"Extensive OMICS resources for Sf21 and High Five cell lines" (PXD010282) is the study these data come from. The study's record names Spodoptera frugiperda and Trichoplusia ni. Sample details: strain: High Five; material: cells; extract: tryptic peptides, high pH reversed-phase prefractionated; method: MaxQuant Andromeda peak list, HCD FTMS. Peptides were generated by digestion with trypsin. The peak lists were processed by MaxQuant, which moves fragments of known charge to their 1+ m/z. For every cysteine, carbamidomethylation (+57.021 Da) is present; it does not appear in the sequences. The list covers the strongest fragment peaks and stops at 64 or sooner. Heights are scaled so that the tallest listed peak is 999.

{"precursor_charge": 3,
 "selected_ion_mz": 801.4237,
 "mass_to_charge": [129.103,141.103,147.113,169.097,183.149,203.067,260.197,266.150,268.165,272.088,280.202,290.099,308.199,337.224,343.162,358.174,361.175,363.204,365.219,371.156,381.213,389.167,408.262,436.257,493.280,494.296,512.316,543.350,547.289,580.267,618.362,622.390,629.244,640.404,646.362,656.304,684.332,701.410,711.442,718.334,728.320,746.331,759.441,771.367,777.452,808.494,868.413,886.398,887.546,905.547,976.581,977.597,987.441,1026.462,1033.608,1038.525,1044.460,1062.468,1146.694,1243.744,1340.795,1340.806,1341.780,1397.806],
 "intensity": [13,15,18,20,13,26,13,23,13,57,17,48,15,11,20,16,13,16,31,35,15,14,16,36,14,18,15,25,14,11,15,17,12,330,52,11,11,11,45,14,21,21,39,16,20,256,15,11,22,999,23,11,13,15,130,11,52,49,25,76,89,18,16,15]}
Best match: SDSVSGGGVSATGPPIGAPPAPPSVLK (99%)
Elemental formula: C105H172N28O36
Precursor error: +0.2 ppm
Backbone bonds with an ion: 17 of 26
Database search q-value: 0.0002
Source protein: Septin-7 isoform X1 (LOC113496464, A0A7E5VT68)
Position in protein: 147-173
Precursor neutral mass: 2401.249 Da
Residues whose order the peaks leave open: S1-D2, S5-V9, S10-T12, P23-V25
Peaks accounted for: 147.113 -> y(1), 260.197 -> y(2), 543.350 -> y(5), 640.404 -> y(6), 711.442 -> y(7), 808.494 -> y(8), 905.547 -> y(9), 976.581 -> y(10), 1033.608 -> y(11), 1146.694 -> y(12), 1243.744 -> y(13), 1340.795 -> y(14), 1397.806 -> y(15), 203.067 -> b(2), 290.099 -> b(3), 389.167 -> b(4), 746.331 -> b(9), 1062.468 -> b(13), 129.103 -> y(1)-H2O, 622.390 -> y(6)-H2O, 272.088 -> b(3)-H2O, 371.156 -> b(4)-H2O, 728.320 -> b(9)-H2O, 886.398 -> b(11)-H2O, 987.441 -> b(12)-H2O, 1044.460 -> b(13)-H2O, 361.175 -> a(4), 718.334 -> a(9), 141.103 -> internal-AP-CO, 169.097 -> internal-AP, 266.150 -> internal-APP, 268.165 -> internal-PIG, 308.199 -> internal-PPI, 363.204 -> internal-PPAP, 365.219 -> internal-GPPI, 381.213 -> internal-PPSV, 436.257 -> internal-PPIGA, 494.296 -> internal-PPSVL, 547.289 -> internal-PPAPPS